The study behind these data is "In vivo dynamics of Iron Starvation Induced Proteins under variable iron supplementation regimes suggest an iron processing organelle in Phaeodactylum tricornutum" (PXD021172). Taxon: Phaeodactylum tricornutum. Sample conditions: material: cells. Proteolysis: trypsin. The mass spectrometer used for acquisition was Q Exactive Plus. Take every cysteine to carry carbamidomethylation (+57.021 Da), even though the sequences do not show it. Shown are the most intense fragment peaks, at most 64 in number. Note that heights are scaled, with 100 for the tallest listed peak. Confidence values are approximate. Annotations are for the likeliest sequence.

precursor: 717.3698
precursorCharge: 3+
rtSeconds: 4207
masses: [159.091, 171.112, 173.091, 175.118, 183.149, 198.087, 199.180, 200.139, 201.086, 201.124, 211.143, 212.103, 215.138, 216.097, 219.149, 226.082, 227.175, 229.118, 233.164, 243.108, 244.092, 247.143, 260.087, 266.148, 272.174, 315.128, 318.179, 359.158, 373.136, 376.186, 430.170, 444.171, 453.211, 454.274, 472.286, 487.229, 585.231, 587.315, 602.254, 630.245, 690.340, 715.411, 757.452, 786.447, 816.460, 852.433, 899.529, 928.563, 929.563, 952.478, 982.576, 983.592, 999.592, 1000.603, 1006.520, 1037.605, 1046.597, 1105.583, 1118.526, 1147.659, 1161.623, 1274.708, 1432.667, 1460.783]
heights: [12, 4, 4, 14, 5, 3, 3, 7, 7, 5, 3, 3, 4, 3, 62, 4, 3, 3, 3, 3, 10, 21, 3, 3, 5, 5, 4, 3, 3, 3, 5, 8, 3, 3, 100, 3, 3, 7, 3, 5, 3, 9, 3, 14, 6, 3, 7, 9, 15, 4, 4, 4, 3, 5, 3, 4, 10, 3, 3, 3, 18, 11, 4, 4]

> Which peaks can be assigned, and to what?
472.286,y_4
219.149,a_2
247.143,b_2
1161.623,y_10
175.118,y_1
786.447,y_7
159.091,imm. W
1274.708,y_11
244.092,internal EN
1046.597,y_9
715.411,y_6
444.171,internal AENE
899.529,y_8
200.139,internal AK
587.315,y_5
201.086,internal AE
430.170,internal NEW
315.128,internal AEN
201.124,internal SI
1460.783,y_12
952.478,y_16²⁺
226.082,internal EN-H2O
318.179,b_3
173.091,internal AE-CO
171.112,internal VA
373.136,internal ENE
376.186,internal IDF
216.097,internal EN-CO
229.118,internal ID
454.274,y_4-H2O
852.433,y_14²⁺

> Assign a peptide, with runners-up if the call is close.
FVAENEWIDFLAKDPSIR
Confidence: confident, 99%

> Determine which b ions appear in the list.
b2 and b3.

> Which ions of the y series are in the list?
y1, y4, y5, y6, y7, y8, y9, y10, y11, y12, y14 and y16.

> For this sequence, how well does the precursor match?
The deviation from the calculated m/z of 717.3687 is +1.5 ppm.

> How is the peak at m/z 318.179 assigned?
That's b_3 at m/z 318.179, in other words the first 3 residues (FVA), charge 1+.